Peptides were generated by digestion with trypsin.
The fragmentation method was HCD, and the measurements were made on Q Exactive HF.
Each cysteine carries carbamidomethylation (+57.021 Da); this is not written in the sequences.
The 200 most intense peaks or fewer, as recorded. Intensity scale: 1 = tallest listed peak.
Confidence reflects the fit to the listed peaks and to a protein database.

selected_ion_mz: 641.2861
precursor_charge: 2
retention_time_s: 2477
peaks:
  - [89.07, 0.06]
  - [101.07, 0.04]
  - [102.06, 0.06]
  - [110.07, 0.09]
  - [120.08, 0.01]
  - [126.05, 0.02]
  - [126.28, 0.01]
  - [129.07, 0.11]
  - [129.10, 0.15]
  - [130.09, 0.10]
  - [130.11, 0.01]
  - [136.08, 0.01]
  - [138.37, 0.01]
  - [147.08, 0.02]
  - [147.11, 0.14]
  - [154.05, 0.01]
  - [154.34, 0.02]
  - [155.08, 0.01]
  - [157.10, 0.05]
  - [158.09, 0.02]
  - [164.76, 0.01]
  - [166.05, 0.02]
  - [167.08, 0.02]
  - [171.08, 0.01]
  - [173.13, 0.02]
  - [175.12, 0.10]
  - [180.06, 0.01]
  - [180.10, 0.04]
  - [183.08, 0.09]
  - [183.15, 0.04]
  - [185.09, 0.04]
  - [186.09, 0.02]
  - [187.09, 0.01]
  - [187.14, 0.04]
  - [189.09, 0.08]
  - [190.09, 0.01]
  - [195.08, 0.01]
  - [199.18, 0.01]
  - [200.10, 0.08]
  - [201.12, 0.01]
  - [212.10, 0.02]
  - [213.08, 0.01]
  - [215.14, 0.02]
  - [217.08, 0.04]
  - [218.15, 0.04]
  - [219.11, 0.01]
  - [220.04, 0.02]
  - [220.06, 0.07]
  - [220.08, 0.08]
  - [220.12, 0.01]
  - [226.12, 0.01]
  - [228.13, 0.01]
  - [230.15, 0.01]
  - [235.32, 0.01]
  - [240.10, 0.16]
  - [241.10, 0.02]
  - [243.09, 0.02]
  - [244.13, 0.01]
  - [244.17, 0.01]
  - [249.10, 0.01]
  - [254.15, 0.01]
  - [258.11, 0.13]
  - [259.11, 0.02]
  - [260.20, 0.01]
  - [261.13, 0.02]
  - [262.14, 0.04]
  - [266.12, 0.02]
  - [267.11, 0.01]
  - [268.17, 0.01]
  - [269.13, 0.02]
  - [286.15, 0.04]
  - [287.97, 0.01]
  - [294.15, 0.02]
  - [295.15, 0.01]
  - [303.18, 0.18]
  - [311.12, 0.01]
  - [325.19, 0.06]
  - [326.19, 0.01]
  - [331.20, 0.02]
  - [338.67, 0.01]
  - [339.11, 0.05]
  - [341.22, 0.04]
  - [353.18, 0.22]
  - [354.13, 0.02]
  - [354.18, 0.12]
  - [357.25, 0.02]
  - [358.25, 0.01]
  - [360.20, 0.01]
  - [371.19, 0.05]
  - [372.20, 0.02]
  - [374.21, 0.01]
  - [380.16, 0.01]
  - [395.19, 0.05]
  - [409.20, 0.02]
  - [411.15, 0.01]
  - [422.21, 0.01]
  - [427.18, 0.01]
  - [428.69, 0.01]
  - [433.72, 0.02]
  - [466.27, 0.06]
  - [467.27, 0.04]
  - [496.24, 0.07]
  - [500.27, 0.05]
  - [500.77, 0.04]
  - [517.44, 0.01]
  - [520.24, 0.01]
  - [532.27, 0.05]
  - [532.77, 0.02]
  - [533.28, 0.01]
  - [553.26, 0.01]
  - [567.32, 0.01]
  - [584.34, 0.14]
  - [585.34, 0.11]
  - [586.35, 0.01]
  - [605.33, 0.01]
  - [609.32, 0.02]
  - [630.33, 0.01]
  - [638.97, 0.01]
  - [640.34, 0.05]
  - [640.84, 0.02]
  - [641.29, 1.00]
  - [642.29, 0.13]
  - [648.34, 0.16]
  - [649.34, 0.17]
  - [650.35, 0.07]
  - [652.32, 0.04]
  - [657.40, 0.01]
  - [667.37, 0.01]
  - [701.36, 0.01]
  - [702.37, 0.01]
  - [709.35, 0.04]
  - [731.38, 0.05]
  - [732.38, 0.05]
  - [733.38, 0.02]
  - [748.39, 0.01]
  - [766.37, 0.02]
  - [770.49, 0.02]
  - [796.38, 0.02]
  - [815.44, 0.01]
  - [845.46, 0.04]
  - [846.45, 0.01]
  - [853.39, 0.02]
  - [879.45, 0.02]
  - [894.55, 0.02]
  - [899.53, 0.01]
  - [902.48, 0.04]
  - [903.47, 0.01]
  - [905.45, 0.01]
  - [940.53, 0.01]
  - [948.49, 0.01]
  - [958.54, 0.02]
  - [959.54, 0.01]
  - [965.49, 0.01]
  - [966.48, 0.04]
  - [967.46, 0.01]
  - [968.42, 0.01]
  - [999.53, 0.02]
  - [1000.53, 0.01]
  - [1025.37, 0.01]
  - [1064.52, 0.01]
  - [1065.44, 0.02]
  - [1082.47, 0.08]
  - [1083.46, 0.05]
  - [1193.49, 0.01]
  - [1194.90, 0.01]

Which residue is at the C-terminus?
Lysine, i.e. K.

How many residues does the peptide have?
A total of 11 residues.

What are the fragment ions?
imm Q 101.07; imm E 102.06; imm F 120.08; y1-H2O 129.10; y1-NH3 130.09; y1-H2O 13C 130.11; y1 147.11; b2-NH3 183.08; b2 200.10; y2-H2O 244.13; y2 262.14; a3 286.15; y3 409.20; y4 496.24; y5 609.32; prec++ 641.29; y7 853.39; y8 968.42; y9-NH3 1065.44; y9 1082.47; y10-NH3 1193.49

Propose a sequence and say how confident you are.
  AQNDDELSFDK 99%

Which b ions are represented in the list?
b2.

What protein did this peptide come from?
Dynamin associated protein 160, isoform D (Dap160, M9ND00), residues 1034 to 1044 (other genes whose proteins hold it: 1).

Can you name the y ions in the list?
y1, y2, y3, y4, y5, y7, y8 and y9.